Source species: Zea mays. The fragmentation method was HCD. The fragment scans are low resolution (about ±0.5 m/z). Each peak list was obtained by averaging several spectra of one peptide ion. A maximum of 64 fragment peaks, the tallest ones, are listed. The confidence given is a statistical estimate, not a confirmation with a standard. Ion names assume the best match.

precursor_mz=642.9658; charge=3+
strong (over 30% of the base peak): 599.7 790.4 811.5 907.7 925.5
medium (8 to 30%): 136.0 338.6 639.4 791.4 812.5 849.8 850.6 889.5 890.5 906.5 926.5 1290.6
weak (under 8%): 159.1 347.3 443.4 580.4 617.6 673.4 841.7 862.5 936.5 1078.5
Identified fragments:
- y_5+, 639.4
- y_7+, 811.5
- y_8+, 925.5
- y_16++, 907.7
- b_5+, 617.6
- imm Y, 136.0
- y_7+ isotope, 812.5
- y_8+ isotope, 926.5
First choice: LPSYRGDNVNGDDFTEK
Estimated confidence: probable
Explained intensity: 53%; Order taken from the database: P2-R5, G6-V9, G11-D12, D13-K17